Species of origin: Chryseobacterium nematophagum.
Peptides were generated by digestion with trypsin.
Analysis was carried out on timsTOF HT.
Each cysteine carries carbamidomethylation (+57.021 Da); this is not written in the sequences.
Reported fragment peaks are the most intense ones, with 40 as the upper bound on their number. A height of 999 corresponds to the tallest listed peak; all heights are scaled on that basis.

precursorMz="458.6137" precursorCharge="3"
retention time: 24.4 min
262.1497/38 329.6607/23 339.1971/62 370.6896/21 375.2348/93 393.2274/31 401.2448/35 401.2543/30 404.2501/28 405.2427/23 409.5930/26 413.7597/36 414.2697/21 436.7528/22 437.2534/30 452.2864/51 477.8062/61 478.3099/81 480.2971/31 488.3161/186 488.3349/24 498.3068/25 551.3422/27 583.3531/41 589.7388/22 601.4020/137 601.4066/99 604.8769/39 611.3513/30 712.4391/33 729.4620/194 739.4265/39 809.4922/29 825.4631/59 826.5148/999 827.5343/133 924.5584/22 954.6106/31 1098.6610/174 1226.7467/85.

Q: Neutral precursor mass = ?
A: By the relation M = (m/z − 1.00728) × 3, M is 1372.819 Da.

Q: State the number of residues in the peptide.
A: Its length is 12 residues.

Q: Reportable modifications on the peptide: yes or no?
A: No reportable modification.

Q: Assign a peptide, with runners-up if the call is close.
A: FKGSKPQIIISR (confidence 0.99)

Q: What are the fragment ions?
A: {"262.1497": "y2", "375.2348": "y3", "405.2427": "y7-NH3++", "409.5930": "y11+++", "413.7597": "y7++", "452.2864": "int(PQII)", "477.8062": "y8++", "488.3161": "y4", "601.4020": "y5", "604.8769": "y11-H2O++", "712.4391": "y6-NH3", "729.4620": "y6", "809.4922": "y7-NH3", "826.5148": "y7", "954.6106": "y8", "1098.6610": "y10", "1226.7467": "y11"}